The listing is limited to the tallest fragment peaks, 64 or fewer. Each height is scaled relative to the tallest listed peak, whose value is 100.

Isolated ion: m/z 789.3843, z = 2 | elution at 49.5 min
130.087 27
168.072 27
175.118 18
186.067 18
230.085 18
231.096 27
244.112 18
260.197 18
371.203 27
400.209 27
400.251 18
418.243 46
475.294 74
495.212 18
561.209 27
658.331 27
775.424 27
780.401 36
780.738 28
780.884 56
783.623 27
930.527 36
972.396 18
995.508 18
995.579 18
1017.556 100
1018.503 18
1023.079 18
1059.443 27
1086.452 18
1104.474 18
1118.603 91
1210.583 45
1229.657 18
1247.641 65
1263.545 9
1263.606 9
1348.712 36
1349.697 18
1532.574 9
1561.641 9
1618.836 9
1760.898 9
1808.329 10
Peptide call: NDTETSDNILSQLK
How sure: 99%
Modified residues: none | Chemical formula: C64H108N18O28 | Monoisotopic mass: 1576.7580 Da | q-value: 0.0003 | Residues the ladder does not order: N1-D2, D7-L10, S11-Q12, L13-K14
Ions assigned:
- y1-NH3, 130.09
- internal TE, 231.10
- y2, 260.20
- y4, 475.29
- b5, 561.21
- p-NH3++, 780.88
- y8, 930.53
- b9-H2O, 972.40
- y9, 1017.56
- b10-NH3, 1086.45
- y10, 1118.60
- y11-H2O, 1229.66
- y11, 1247.64
- y12, 1348.71

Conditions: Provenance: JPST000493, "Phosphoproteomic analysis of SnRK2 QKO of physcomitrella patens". Sample details: organism: Physcomitrella patens. For digestion, trypsin was used. Recorded on TripleTOF 5600.